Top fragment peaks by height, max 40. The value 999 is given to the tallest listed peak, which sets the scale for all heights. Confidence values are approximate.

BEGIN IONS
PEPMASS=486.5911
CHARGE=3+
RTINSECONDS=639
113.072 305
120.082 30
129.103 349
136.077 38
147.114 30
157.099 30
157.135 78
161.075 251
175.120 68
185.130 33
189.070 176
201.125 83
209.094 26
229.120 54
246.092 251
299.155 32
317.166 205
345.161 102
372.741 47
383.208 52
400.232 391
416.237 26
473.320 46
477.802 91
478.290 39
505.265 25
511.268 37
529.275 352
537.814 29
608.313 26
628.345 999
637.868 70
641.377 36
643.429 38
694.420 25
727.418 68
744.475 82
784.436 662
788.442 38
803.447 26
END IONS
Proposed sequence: NKYTYFASHAKK, 90%
Modifications: none | Monoisotopic mass: 1456.7463 Da | Share of listed intensity explained: 16% | Bond coverage: 4 of 11 | Order taken from the database: N1-K2, Y3-Y5, A7-K11
Fragment matches: 129.103 [y1-18], 113.072 [b2-18(2+)], 136.077 [immonium Y], 788.442 [y7], 641.377 [y6], 120.082 [immonium F], 147.114 [y1], 608.313 [y10(2+)]
Another precursor seems to contribute: GMGVVEPQR [z=2] - 175.120 [y1], 189.070 [b2], 246.092 [b3], 345.161 [b4], 400.232 [y3], 529.275 [y4], 628.345 [y5], 784.436 [y7]

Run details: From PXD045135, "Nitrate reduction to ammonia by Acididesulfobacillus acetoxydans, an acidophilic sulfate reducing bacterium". Taxonomy: Acididesulfobacillus acetoxydans. The sample: strain: DSM 29876; material: cells; medium: anoxic basal medium with glycerol and yeast extract; time: mid-exponential phase; treatment: nitrate as electron acceptor (20 mM nitrate). Cleavage enzyme: trypsin. Acquired on Orbitrap Exploris 480 with HCD.